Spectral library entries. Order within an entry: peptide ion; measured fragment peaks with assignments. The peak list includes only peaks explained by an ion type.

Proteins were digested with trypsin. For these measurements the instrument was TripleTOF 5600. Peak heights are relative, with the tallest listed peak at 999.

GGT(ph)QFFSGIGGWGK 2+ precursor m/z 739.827
(120.082 : 401) imm F
(147.113 : 47) y1
(159.090 : 75) imm W
(198.086 : 149) b3-H3PO4
(204.133 : 154) y2
(295.145 : 75) int(FF)
(326.145 : 228) b4-H3PO4
(358.152 : 75) int(GGWG)
(390.212 : 168) y3
(447.234 : 122) y4
(504.254 : 438) y5
(571.197 : 79) b5
(592.290 : 61) y11++
(617.337 : 75) y6
(620.277 : 204) b6-H3PO4
(633.820 : 158) y12-H3PO4++
(674.360 : 285) y7
(690.843 : 233) prec-H3PO4++
(761.394 : 522) y8
(908.458 : 999) y9
(991.454 : 61) b11-H3PO4
(1055.525 : 477) y10
(1166.570 : 102) y11-NH3
(1177.549 : 70) b12-H3PO4
(1183.590 : 102) y11
Conf.: 99%

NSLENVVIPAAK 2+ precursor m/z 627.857
(202.080 : 89) b2
(297.162 : 178) b3-H2O
(315.168 : 361) b3
(386.244 : 999) y4
(558.251 : 89) b5
(598.394 : 453) y6
(640.299 : 117) b6-NH3
(657.328 : 89) b6
(697.474 : 178) y7
(739.359 : 150) b7-NH3
(811.512 : 401) y8
(869.462 : 89) b8
(940.555 : 674) y9
Conf.: 99%